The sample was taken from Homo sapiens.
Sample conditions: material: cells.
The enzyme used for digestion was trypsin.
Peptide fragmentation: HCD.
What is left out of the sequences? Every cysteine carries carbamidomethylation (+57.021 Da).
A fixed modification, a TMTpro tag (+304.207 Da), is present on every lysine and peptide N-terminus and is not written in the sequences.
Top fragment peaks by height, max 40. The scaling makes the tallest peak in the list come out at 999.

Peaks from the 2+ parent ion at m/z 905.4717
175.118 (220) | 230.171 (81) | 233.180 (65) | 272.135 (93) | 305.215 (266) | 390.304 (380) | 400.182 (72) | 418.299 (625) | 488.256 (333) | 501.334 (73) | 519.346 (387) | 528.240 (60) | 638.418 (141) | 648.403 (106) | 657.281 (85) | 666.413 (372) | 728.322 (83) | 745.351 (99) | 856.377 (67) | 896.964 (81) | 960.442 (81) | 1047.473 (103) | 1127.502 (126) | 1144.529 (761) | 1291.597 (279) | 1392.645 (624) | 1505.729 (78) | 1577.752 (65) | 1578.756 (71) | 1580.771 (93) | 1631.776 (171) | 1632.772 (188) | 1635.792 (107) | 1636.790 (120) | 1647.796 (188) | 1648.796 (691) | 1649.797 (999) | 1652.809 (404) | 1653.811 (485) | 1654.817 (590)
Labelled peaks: 175.118 [y1]; 272.135 [y2-NH3]; 305.215 [intact tag]; 390.304 [a1]; 400.182 [internal PSSQ]; 418.299 [b1]; 488.256 [y4]; 501.334 [b2-H2O]; 519.346 [b2]; 528.240 [internal PSSQQ]; 638.418 [a3]; 648.403 [b3-H2O]; 657.281 [internal PSSQQE]; 666.413 [b3]; 728.322 [y6-NH3]; 745.351 [y6]; 856.377 [y7-NH3]; 896.964 [parent-NH3(2+)]; 960.442 [y8]; 1047.473 [y9]; 1127.502 [y10-NH3]; 1144.529 [y10]; 1291.597 [y11]; 1392.645 [y12]
Candidate peptides:
#1 ITFPSSQQEAQNR (0.99)
Chemical formula: C71[13C]7H125N21[15N]2O26; Calculated mass: 1808.9342 Da; Mass error: -2.9 ppm; Cleavages seen: 8 of 12; Protein: Chromosome transmission fidelity protein 18 homolog (CHTF18, Q8WVB6); Measured neutral mass: 1808.929 Da; Residues the ladder does not order: S6-Q7, Q8-E9, A10-N12